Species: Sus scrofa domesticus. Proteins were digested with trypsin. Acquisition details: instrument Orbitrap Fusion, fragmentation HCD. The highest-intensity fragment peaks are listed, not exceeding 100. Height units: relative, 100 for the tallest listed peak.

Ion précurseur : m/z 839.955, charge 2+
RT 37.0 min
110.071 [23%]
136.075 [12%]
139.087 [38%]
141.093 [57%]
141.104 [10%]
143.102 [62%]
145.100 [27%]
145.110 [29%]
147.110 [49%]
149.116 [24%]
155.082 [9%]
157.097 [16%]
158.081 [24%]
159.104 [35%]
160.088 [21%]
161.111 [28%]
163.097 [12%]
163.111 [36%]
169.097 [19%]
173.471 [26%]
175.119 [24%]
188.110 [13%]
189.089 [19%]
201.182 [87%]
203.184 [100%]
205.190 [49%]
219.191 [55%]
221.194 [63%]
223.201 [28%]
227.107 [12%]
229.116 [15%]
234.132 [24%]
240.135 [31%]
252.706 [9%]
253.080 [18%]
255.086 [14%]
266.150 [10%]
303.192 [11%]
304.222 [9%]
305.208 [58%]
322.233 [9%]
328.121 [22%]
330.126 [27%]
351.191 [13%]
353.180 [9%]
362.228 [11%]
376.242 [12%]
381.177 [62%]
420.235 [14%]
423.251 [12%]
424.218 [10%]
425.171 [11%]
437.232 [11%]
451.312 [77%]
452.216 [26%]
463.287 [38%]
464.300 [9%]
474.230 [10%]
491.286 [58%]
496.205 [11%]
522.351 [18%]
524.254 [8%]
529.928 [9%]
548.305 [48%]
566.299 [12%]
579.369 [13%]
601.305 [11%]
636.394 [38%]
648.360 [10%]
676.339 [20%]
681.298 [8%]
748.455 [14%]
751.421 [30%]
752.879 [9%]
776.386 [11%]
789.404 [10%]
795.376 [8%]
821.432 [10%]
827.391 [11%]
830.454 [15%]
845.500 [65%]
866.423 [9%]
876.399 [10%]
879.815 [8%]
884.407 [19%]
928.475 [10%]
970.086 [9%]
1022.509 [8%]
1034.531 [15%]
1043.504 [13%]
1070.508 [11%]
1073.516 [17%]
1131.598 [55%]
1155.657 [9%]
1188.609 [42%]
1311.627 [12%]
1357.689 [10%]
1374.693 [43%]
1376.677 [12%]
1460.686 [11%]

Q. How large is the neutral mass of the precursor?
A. Using (m/z − 1.00728) × 2, the mass is 1677.895 Da.

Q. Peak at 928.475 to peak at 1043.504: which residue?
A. The difference is 115.029, which corresponds to aspartate (D), residue mass 115.027.

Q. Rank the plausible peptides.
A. [iTRAQ8plex]-WGPPADDGGAK[iTRAQ8plex]
Probability: 99%

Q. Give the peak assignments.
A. 451.312 y1; 522.351 y2; 579.369 y3; 636.394 y4; 751.421 y5; 1034.531 y8; 1131.598 y9; 566.299 y9++; 1188.609 y10; 491.286 b1; 548.305 b2; 928.475 b6; 1043.504 b7; 463.287 a1; 305.208 whole tag

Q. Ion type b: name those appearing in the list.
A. b1, b2, b6 and b7.

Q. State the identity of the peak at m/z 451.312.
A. m/z 451.312 corresponds to y1, i.e. the last residue (K), charge 1+.

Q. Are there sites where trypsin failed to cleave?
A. It has none.